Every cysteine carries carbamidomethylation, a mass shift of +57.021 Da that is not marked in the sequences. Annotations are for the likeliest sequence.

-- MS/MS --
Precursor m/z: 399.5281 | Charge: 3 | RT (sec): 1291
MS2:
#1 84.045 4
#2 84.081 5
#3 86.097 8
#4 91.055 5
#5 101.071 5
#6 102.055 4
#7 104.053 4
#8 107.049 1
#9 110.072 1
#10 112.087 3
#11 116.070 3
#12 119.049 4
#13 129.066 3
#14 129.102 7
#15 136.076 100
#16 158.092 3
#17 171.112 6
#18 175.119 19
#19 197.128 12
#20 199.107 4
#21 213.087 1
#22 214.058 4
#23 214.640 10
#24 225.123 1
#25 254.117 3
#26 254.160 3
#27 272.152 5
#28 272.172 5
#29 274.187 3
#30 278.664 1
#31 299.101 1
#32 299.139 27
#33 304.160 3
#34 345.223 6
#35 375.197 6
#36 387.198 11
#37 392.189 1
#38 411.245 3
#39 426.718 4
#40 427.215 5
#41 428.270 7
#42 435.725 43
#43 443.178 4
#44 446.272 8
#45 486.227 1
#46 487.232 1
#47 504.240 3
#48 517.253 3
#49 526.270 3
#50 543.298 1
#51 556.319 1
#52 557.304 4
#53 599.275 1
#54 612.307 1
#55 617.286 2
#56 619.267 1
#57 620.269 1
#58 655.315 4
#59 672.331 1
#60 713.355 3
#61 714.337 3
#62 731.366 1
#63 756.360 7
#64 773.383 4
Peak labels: 175.119 y(1) +R | 272.172 y(2) +P | 428.270 y(3) +R | 214.640 y(3) 2+ | 543.298 y(4) +D | 272.152 y(4) 2+ | 672.331 y(5) +E | 773.383 y(6) +T | 387.198 y(6) 2+ | 435.725 y(7) 2+ +P | 517.253 y(8) 2+ +Y | 158.092 y(1)-NH3 | 254.160 y(2)-H2O | 411.245 y(3)-NH3 | 526.270 y(4)-NH3 | 655.315 y(5)-NH3 | 756.360 y(6)-NH3 | 426.718 y(7)-H2O 2+ | 427.215 y(7)-NH3 2+ | 299.139 a(2) | 171.112 internal PT-CO | 199.107 internal PT | 443.178 internal PTED | 599.275 internal PTEDR | 84.045 imm. E-H2O | 102.055 imm. E | 112.087 imm. R-NH3 | 136.076 imm. Y
Suggested sequence: YYPTEDRPR
Match probability: 0.99
Alternative assignments: none close
Mods: none
Molecular formula: C53H77N15O17
Backbone bonds with an ion: 8 of 8
Organism: Dreissena polymorpha
Neutral mass: 1195.562 Da
Stretches of unproven order: none

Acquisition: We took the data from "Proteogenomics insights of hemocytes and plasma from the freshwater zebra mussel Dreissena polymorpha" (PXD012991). Species sampled: Dreissena polymorpha. Enzyme: trypsin. Acquired on Q Exactive.